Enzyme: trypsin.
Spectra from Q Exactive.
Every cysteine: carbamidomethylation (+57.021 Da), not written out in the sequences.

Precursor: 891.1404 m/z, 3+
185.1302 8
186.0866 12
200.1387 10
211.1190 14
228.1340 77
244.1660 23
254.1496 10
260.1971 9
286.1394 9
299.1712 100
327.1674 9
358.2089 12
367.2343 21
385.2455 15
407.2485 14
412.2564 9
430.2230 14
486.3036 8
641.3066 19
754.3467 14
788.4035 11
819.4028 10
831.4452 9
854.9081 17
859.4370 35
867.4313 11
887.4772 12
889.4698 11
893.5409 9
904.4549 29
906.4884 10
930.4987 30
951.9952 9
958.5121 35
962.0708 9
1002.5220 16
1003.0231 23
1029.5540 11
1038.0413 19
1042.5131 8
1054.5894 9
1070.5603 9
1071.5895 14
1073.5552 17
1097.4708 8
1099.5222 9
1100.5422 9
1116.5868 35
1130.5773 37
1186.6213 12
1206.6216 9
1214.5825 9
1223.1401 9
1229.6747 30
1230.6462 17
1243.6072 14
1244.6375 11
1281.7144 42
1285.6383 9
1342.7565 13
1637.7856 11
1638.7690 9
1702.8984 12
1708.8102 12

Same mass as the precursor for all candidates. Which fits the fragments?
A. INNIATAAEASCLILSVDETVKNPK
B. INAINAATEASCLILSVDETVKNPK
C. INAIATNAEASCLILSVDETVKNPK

The answer is INAINAATEASCLILSVDETVKNPK, option B. Matching the b and y ions to the spectrum gives 13 for A, 18 for B and 15 for C.

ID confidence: 99%
Interpreted peaks:
185.1302,internal AI
186.0866,internal NA
200.1387,a2
228.1340,b2
244.1660,y2
299.1712,b3
358.2089,y3
412.2564,b4
486.3036,y4
887.4772,y16++
930.4987,y8
951.9952,y17++
1002.5220,y18++
1003.0231,y18++ isotope
1029.5540,y9
1038.0413,y19++
1073.5552,y20++
1116.5868,y10
1130.5773,y21++
1229.6747,y11
1342.7565,y12
1702.8984,y15